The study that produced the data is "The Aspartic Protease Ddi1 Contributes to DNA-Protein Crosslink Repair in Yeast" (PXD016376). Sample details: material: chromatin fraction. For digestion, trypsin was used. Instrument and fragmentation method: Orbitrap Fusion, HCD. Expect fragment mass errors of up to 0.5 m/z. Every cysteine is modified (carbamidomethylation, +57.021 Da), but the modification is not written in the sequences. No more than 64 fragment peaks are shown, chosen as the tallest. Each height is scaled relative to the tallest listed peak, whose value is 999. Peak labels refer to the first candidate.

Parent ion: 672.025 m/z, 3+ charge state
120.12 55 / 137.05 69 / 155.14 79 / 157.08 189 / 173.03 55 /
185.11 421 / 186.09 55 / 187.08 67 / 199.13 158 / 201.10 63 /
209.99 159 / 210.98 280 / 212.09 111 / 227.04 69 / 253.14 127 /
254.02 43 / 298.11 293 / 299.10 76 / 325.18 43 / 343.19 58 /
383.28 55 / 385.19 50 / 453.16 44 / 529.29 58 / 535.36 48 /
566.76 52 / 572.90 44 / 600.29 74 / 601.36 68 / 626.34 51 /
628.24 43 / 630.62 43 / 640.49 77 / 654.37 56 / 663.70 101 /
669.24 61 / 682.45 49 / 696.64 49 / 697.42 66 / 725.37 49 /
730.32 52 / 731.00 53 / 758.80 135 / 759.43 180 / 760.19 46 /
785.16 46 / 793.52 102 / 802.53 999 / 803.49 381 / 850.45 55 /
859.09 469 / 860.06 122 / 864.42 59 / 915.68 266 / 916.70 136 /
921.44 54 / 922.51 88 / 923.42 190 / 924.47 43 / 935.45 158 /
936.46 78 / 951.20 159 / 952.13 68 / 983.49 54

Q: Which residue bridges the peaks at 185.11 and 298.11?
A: Subtraction gives 113.00, which matches the residue mass of leucine or isoleucine (L/I) (113.08).

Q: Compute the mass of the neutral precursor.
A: Neutral mass: 2013.053 Da; formula: (m/z − 1.00728) × 3.

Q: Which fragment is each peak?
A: y1 +K[Label:13C(6)15N(2)] = 155.14, y2 +G = 212.09, y3 +I = 325.18, y5 +GF = 529.29, y6 +A = 600.29, y9 +PTH = 935.45, y15^2+ = 730.32, y16^2+ +G = 758.80, y17^2+ +S = 802.53, y18^2+ +I = 859.09, y19^2+ +L = 915.68, y20^2+ +A = 951.20, b2 +IA = 185.11, b3 +L = 298.11, y1-18 = 137.05, y17-18^2+ = 793.52, a2 = 157.08, a4 = 383.28, immonium F = 120.12, y9 isotope = 936.46

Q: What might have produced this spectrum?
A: IALISGGGSGHEPTHAGFIGK[Label:13C(6)15N(2)] (high, 99%)